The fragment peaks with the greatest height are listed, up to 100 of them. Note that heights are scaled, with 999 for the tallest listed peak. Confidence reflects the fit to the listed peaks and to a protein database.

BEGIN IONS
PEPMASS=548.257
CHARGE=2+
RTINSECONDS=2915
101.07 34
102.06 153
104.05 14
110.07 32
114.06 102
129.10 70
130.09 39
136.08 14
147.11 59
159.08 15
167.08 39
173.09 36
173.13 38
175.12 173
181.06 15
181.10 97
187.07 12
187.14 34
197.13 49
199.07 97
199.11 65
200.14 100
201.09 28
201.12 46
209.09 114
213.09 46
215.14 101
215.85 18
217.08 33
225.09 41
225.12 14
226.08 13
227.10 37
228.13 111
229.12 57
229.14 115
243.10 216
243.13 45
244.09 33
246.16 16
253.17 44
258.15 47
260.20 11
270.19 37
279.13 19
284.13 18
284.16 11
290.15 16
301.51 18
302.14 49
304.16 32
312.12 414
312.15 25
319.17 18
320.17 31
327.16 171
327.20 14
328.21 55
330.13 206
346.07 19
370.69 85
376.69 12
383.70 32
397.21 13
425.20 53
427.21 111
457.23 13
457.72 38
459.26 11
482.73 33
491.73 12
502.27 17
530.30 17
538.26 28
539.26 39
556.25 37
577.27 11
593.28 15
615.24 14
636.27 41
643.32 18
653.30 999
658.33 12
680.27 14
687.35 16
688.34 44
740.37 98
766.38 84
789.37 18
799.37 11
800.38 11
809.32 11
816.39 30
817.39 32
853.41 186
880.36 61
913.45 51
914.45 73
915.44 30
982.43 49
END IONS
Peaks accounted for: {"y1 +R": 175.12, "y2 +D": 290.15, "y3 +H": 427.21, "y4 +E": 556.25, "y5 +P": 653.30, "y5 2+": 327.16, "y6 +L": 766.38, "y6 2+": 383.70, "y8 2+ +ES": 491.73, "b1 +(ac)-A": 114.06, "b2 +E": 243.10, "b3 +S": 330.13, "y5-NH3": 636.27, "y8-H2O 2+": 482.73, "b2-H2O": 225.09, "b3-H2O": 312.12, "b4-H2O": 425.20, "a3": 302.14, "int. SL-CO": 173.13, "int. ES-H2O": 199.07, "int. PE-CO": 199.11, "int. SL": 201.12, "int. PE-H2O": 209.09, "int. ES": 217.08, "int. PE": 227.10, "E immonium": 102.06, "H immonium": 110.07}
ID: (ac)-AESLPEHDR (prob. 99%)
Modified residues: acetylation on the N-terminus | Intensity explained: 56% | Taxon: Gallus gallus | Order taken from the database: none

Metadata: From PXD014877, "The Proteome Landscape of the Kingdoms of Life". Recorded for this sample: organism: Gallus gallus; fraction: high-pH fraction 7. The peptides result from digestion with trypsin. Instrument used: Q Exactive. Fragmentation used: HCD.